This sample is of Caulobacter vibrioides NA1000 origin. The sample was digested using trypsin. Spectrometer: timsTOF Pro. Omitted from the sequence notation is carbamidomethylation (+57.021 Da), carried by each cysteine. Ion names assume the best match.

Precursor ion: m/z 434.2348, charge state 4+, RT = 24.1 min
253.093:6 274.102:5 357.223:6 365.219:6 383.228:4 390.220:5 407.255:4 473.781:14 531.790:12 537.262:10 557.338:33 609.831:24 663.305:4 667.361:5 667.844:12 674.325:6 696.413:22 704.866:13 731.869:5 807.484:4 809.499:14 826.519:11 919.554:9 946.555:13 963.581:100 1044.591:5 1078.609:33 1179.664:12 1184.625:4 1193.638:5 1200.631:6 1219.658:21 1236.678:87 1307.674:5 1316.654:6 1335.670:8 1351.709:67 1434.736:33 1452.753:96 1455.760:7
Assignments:
253.093	int(DH)
274.102	int(TDG)
357.223	y(6)²⁺
365.219	b(4)-H2O
383.228	b(4)
473.781	y(8)-NH3²⁺
537.262	b(6)-H2O
557.338	y(5)
609.831	y(11)-H2O²⁺
667.844	y(12)-NH3²⁺
696.413	y(6)-NH3
809.499	y(7)-NH3
826.519	y(7)
946.555	y(8)-NH3
963.581	y(8)
1078.609	y(9)
1179.664	y(10)
1219.658	y(11)-NH3
1236.678	y(11)
1351.709	y(12)
1434.736	y(13)-H2O
1452.753	y(13)
Match: PAITDGTDHIRPATLR (high, 99%)
Modifications: none
Formula: C74H124N24O24
Matched intensity: 85%
Bonds covered: 9 of 15
Order taken from the database: P1-I3, P12-R16